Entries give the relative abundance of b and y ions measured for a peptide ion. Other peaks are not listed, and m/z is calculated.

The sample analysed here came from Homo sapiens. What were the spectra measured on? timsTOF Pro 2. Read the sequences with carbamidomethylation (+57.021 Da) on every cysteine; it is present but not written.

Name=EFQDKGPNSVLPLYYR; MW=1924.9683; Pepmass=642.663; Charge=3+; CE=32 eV
m/z | RA | assignment
--- | --- | ---
356.195 | 33 | y5^2
501.246 | 37 | y3
502.228 | 43 | b9^2
608.304 | 52 | b11^2
614.330 | 36 | y4
703.893 | 40 | y12^2
711.382 | 100 | y5
713.372 | 27 | b13^2
824.466 | 30 | y6
825.436 | 41 | y14^2
898.970 | 38 | y15^2
1102.516 | 28 | b10

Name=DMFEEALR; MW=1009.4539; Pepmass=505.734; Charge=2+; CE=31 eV
m/z | RA | assignment
--- | --- | ---
288.203 | 7 | y2
359.240 | 17 | y3
488.283 | 20 | y4
617.325 | 100 | y5
652.228 | 12 | b5
764.394 | 55 | y6
895.434 | 6 | y7

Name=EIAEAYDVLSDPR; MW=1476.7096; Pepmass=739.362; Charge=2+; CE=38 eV
m/z | RA | assignment
--- | --- | ---
243.134 | 53 | b2
272.172 | 100 | y2
314.171 | 33 | b3
443.214 | 25 | b4
474.231 | 30 | y4
514.251 | 23 | b5
587.315 | 61 | y5
677.314 | 28 | b6
686.383 | 43 | y6
792.341 | 34 | b7
801.410 | 41 | y7
891.409 | 19 | b8
964.473 | 43 | y8
1004.494 | 33 | b9
1035.510 | 27 | y9
1164.553 | 18 | y10
1235.590 | 25 | y11

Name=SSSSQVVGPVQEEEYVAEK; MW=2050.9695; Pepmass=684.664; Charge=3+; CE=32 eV
m/z | RA | assignment
--- | --- | ---
347.193 | 78 | y3
446.261 | 51 | y4
477.194 | 38 | b5
562.759 | 53 | y9^2
576.262 | 39 | b6
609.324 | 10 | y5
660.820 | 32 | y11^2
675.331 | 43 | b7
689.330 | 100 | y12^2
732.352 | 36 | b8
738.367 | 37 | y6
738.865 | 37 | y13^2
788.399 | 33 | y14^2
829.405 | 42 | b9
867.409 | 29 | y7
928.473 | 27 | b10
939.460 | 49 | y17^2
996.452 | 46 | y8
1124.511 | 14 | y9

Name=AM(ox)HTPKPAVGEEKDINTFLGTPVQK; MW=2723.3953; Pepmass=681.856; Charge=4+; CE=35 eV
m/z | RA | assignment
--- | --- | ---
275.171 | 63 | y2
457.186 | 56 | b4
471.293 | 77 | y4
554.239 | 50 | b5
568.282 | 48 | b11^2
572.340 | 17 | y5
629.362 | 100 | y6
632.803 | 87 | b12^2
682.334 | 71 | b6
742.446 | 62 | y7
754.364 | 96 | b14^2
850.424 | 32 | b8
867.928 | 65 | b16^2
888.462 | 50 | y16^2
889.514 | 10 | y8
949.492 | 31 | b9
990.562 | 44 | y9
991.986 | 21 | b18^2
1006.514 | 35 | b10
1104.605 | 17 | y10
1264.599 | 37 | b12

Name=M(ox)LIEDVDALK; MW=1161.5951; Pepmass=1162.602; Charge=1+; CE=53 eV
m/z | RA | assignment
--- | --- | ---
331.234 | 60 | y3
374.211 | 54 | b3
446.261 | 68 | y4
503.253 | 33 | b4
545.329 | 100 | y5
618.280 | 39 | b5
660.356 | 63 | y6
717.349 | 61 | b6
789.399 | 30 | y7
832.376 | 80 | b7
902.483 | 29 | y8
903.413 | 15 | b8
1015.567 | 45 | y9
1016.497 | 62 | b9

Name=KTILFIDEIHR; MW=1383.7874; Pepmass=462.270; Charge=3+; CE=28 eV
m/z | RA | assignment
--- | --- | ---
230.150 | 11 | b2
312.178 | 16 | y2
343.234 | 20 | b3
391.711 | 18 | y6^2
416.252 | 15 | b7^2
425.262 | 12 | y3
456.318 | 17 | b4
465.246 | 23 | y7^2
521.788 | 21 | y8^2
554.305 | 23 | y4
603.386 | 20 | b5
628.854 | 15 | y10^2
669.331 | 100 | y5
716.471 | 11 | b6
782.416 | 34 | y6
831.497 | 10 | b7
929.484 | 23 | y7
960.540 | 29 | b8
1042.568 | 14 | y8

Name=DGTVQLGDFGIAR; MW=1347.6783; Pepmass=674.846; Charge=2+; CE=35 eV
m/z | RA | assignment
--- | --- | ---
246.156 | 29 | y2
274.103 | 29 | b3
359.240 | 15 | y3
373.172 | 36 | b4
416.262 | 28 | y4
501.230 | 59 | b5
563.330 | 76 | y5
614.314 | 45 | b6
671.336 | 15 | b7
678.357 | 22 | y6
735.378 | 100 | y7
786.363 | 11 | b8
848.462 | 95 | y8
976.521 | 74 | y9
990.453 | 26 | b10
1075.589 | 23 | y10

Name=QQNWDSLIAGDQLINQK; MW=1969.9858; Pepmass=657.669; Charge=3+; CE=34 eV
m/z | RA | assignment
--- | --- | ---
257.124 | 54 | b2
389.214 | 66 | y3
458.248 | 44 | y8^2
493.767 | 84 | y9^2
502.298 | 97 | y4
550.309 | 45 | y10^2
615.382 | 100 | y5
672.274 | 55 | b5
743.441 | 55 | y6
759.306 | 38 | b6
858.468 | 41 | y7
872.390 | 32 | b7
915.489 | 70 | y8
985.474 | 24 | b8
986.527 | 92 | y9
1099.611 | 50 | y10

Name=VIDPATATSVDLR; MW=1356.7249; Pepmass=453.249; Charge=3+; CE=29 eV
m/z | RA | assignment
--- | --- | ---
288.203 | 56 | y2
403.230 | 64 | y3
496.277 | 60 | b5
502.298 | 51 | y4
589.330 | 62 | y5
597.324 | 17 | b6
668.361 | 49 | b7
690.378 | 66 | y6
761.415 | 100 | y7
862.463 | 80 | y8